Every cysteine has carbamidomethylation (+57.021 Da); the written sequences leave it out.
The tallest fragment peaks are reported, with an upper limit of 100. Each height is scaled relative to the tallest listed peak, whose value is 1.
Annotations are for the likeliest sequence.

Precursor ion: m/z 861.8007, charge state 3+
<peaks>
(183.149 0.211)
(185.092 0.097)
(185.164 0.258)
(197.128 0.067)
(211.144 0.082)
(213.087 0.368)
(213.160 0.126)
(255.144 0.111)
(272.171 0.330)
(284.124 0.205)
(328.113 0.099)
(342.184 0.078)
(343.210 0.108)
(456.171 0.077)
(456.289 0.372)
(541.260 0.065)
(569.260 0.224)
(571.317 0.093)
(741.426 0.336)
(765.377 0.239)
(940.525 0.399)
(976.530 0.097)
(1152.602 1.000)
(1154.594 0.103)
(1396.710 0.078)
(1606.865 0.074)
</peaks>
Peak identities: 272.171 = y2 +PR, 343.210 = y3 +A, 456.289 = y4 +L, 571.317 = y5 +D, 741.426 = y7 +GL, 940.525 = y9 +AQ, 1152.602 = y11 +PD, 1396.710 = y13 +ML, 1606.865 = y15 +PL, 213.160 = b2 +IV, 255.144 = y2-17, 185.164 = a2, 183.149 = int. LP-28, 185.092 = int. PD-28, 197.128 = int. VP, 211.144 = int. LP, 213.087 = int. PD, 284.124 = int. PDA, 328.113 = int. PDD, 342.184 = int. PLM, 456.171 = int. PDDQ, 569.260 = int. PDDQL
Candidate sequences:
#1 IVPVPDDQLPLMLPDAQGLDLAPR (good)
PTMs: none
Formula: C116H191N29O35S
Theoretical neutral mass: 2582.3778 Da
Error: +1.0 ppm
Explained intensity: 90%
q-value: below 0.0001

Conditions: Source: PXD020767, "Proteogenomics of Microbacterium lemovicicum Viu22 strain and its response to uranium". Origin (species): Microbacterium sp. LEw-1055. Sample details: strain: Viu22. The enzyme used for digestion was trypsin. The data come from Q Exactive HF.